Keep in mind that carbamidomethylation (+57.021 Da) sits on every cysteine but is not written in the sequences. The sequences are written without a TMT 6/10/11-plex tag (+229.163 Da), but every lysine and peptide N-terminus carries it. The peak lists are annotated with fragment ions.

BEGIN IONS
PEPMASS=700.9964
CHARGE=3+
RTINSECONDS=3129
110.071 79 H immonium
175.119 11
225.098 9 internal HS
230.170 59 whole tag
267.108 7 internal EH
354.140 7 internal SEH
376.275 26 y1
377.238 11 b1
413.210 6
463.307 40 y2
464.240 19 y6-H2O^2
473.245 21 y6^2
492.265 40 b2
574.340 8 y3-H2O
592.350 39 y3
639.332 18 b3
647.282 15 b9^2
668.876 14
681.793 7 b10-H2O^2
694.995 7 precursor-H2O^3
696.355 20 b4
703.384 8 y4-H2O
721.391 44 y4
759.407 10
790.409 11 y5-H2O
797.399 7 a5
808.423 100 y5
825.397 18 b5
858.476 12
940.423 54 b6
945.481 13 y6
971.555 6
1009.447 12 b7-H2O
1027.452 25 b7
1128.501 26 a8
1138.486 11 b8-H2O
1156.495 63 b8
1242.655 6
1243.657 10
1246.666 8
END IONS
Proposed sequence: FDFGEDSEHSEESK - 99%
Formula: C85[13C]8H135N19[15N]2O34
Error: -0.7 ppm
Cleavages seen: 13 of 13
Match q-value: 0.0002
Organism: Mus musculus
Stretches of unproven order: none

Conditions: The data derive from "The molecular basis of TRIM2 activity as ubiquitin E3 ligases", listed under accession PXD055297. Species listed for the study: Homo sapiens and Mus musculus. Sample conditions: method: TMT isobaric labelling, high pH reversed-phase fractionation, nanoLC-MS/MS DDA; fraction: fraction 7. Proteolysis was carried out with trypsin. Frag. method: HCD.